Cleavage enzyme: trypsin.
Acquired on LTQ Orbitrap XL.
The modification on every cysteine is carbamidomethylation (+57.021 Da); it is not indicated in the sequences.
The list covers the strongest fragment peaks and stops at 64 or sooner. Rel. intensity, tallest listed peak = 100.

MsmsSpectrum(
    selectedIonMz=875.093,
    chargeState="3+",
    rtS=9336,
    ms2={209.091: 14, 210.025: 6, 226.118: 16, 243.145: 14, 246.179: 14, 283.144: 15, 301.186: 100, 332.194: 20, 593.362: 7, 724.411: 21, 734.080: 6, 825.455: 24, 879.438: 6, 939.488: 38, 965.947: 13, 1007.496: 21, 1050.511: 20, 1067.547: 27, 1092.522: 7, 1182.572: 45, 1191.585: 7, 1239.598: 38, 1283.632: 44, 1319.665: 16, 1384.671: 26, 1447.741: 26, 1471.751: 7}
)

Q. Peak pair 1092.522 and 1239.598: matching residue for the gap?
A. Delta = 147.076; match: phenylalanine (F) (residue mass 147.068).

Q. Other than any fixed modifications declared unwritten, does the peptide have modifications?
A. No modifications to list.

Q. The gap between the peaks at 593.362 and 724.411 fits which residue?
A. A gap of 131.049 fits methionine (M), residue mass 131.040.

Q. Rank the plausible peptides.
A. NKYGIKDSDAFTTDQNTMSFLVK
Conf.: 99%
Other contenders: -

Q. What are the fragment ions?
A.
mz,ion
1182.572,y10
1283.632,y11
939.488,y8
1239.598,b11
1067.547,y9
1384.671,y12
825.455,y7
724.411,y6
1050.511,y9-17
226.118,b2-17
246.179,y2
243.145,b2
593.362,y5
1092.522,b10

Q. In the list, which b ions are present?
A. b2, b10 and b11.

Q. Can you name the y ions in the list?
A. y2, y5, y6, y7, y8, y9, y10, y11 and y12.

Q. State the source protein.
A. Nucleoside-specific outer membrane channel protein Tsx (PP_4293, Q88F07), residues 235 to 257.